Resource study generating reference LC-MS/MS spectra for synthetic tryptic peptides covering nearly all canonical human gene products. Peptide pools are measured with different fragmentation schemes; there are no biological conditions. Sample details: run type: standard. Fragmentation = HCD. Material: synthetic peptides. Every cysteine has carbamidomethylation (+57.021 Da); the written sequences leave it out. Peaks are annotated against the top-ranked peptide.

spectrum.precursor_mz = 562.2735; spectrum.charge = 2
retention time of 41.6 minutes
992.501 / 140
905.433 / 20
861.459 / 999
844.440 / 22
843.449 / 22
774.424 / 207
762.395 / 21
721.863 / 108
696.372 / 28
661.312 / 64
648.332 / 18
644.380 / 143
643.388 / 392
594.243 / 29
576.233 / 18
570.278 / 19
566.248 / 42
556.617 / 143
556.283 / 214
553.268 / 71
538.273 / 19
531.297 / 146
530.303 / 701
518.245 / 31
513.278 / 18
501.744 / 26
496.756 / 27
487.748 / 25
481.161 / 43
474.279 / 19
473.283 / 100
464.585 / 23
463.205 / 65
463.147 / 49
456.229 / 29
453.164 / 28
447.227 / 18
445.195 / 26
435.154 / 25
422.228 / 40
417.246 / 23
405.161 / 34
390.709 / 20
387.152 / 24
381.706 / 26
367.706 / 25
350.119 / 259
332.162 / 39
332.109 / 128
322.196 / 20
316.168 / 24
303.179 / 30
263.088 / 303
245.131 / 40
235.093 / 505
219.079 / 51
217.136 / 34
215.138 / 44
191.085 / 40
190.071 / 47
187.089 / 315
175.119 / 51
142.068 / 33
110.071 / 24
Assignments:
  175.119 y1 +R
  303.179 y2 +Q
  473.283 y4 +GL
  530.303 y5 +G
  643.388 y6 +L
  322.196 y6(2+)
  774.424 y7 +M
  861.459 y8 +S
  992.501 y9 +M
  496.756 y9(2+)
  263.088 b2 +MM
  350.119 b3 +S
  481.161 b4 +M
  594.243 b5 +L
  513.278 y5-NH3
  843.449 y8-H2O
  844.440 y8-NH3
  422.228 y8-H2O(2+)
  487.748 y9-H2O(2+)
  332.109 b3-H2O
  463.147 b4-H2O
  576.233 b5-H2O
  235.093 a2
  453.164 a4
  566.248 a5
  553.268 precursor-H2O(2+)
  191.085 int. MS-CO
  217.136 int. ML-CO
  219.079 int. MS
  245.131 int. ML
  332.162 int. SML
  463.205 int. MSML
Top candidate: MMSMLGGLQR (99%)
Backbone bonds with an ion: 8 of 9 | Neutral mass: 1122.532 Da | Residues whose order the peaks leave open: G7-L8